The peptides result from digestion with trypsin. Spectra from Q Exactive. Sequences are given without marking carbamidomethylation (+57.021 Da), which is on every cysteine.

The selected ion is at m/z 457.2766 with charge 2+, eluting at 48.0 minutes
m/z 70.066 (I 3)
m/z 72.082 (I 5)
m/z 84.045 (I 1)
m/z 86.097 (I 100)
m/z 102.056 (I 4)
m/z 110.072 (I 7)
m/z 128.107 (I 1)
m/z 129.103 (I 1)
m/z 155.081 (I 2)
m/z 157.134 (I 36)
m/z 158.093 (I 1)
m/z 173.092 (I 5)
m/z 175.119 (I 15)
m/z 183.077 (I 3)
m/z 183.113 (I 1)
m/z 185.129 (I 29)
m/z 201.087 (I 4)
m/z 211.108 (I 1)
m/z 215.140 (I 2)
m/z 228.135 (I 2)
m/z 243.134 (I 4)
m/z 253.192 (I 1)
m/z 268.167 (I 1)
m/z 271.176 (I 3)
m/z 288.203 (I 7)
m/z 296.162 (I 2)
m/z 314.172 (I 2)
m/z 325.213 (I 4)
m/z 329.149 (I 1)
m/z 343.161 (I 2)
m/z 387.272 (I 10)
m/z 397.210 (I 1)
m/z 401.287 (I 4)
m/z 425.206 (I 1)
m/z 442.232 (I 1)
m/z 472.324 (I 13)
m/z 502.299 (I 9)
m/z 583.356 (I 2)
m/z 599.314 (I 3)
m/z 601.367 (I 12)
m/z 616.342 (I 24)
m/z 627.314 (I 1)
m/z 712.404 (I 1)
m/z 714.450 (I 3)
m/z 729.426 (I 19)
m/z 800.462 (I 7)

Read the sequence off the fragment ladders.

The neutral mass calculated from the precursor m/z 457.2766 and charge 2+ is 912.539 Da.

y-ion ladder, read starting at the C-terminus, from H2O plus a proton (19.018):
y1 175.119: +156.101 = R
y2 288.203: +113.084 = L/I
y3 387.272: +99.069 = V
y4 502.299: +115.027 = D
y5 616.342: +114.043 = N
y6 729.426: +113.084 = L/I
y7 800.462: +71.036 = A
From the last y ion up to MH+: 113.08 = L/I

The matched peptide is LALNDVLR, calculated mass 912.539 Da. Note that the steps do not separate L from I.

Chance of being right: 0.99
What each peak is: Imm-V = 72.082 | Imm-L/I = 86.097 | a(2) = 157.134 | y(1)-NH3 = 158.093 | y(1) = 175.119 | b(2) = 185.129 | int. LN = 228.135 | y(2)-NH3 = 271.176 | y(2) = 288.203 | int. NDV = 329.149 | int. LND = 343.161 | y(3) = 387.272 | int. LNDV = 442.232 | y(4) = 502.299 | y(5)-NH3 = 599.314 | y(5) = 616.342 | y(6)-NH3 = 712.404 | y(6) = 729.426 | y(7) = 800.462